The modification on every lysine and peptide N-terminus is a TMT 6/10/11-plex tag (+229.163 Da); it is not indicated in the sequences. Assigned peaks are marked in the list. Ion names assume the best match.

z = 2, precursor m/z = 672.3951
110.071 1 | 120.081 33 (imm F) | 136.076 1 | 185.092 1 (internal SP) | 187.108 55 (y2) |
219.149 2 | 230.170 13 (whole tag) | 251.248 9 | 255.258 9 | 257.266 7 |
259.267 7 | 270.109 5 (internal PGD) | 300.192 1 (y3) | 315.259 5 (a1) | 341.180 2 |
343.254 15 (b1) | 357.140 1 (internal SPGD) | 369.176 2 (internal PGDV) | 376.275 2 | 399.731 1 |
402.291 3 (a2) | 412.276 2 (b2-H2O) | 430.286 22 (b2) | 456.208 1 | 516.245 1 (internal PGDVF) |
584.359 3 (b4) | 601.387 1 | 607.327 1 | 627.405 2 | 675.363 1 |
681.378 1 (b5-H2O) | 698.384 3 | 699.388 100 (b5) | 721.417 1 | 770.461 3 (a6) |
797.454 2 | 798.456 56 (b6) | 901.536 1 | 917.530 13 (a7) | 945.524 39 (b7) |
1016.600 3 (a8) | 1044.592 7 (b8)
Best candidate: LSPGDVFVIPA
Probability correct: 99%
Modified residues: only the fixed ones | Formula: C61[13C]4H103N12[15N]O17 | Monoisotopic mass: 1342.7699 Da | Precursor error: +4.2 ppm | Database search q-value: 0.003 | Specificity: one end was not made by the enzyme | Order not shown by the fragments: P3-G4, P10-A11

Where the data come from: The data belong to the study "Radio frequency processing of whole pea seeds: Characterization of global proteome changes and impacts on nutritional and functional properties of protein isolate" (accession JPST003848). The sample was sourced from Lathyrus oleraceus subsp. oleraceus. The proteins had been digested by trypsin. Data acquired on Q Exactive.